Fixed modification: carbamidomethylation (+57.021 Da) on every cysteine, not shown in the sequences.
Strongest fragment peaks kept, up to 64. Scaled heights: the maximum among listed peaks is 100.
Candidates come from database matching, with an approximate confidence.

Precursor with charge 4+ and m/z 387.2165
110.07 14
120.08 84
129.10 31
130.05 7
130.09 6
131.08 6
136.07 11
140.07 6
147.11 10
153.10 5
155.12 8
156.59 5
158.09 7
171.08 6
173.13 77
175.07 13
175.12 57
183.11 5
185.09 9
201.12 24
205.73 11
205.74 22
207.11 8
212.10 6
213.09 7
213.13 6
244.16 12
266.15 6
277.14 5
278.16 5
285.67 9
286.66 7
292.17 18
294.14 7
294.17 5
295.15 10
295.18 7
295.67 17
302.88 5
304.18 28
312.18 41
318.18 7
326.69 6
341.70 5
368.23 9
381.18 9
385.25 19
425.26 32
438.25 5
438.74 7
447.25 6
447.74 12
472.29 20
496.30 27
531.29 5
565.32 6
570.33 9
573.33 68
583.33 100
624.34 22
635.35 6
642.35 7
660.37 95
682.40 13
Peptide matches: {"KKGSSFQTVSALHR": "99%"}
PTMs: none; Calculated mass: 1544.8423 Da; Mass error: -3.5 ppm; Precursor neutral mass: 1544.837 Da; Residues the ladder does not order: G3-F6, Q7-T8
Assignments: 110.07 -> imm H | 120.08 -> imm F | 129.10 -> b2++ | 156.59 -> y2++ | 158.09 -> y1-NH3 | 173.13 -> int TV-CO | 175.07 -> int SS | 175.12 -> y1 | 183.11 -> int TV-H2O | 201.12 -> int TV | 213.13 -> y3++ | 292.17 -> y5++ | 294.17 -> y2-H2O | 295.15 -> y2-NH3 | 312.18 -> y2 | 318.18 -> b6++ | 341.70 -> y6++ | 425.26 -> y3 | 447.25 -> y8-H2O++ | 447.74 -> y8-NH3++ | 496.30 -> y4 | 565.32 -> y5-H2O | 583.33 -> y5 | 635.35 -> b6 | 682.40 -> y6

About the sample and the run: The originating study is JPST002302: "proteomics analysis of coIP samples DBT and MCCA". This sample is of Mus musculus origin. The sample: genotype: wild type; treatment: anti-DBT antibody pull-down. Cleaved with trypsin. Instrument and fragmentation method: Q Exactive, HCD.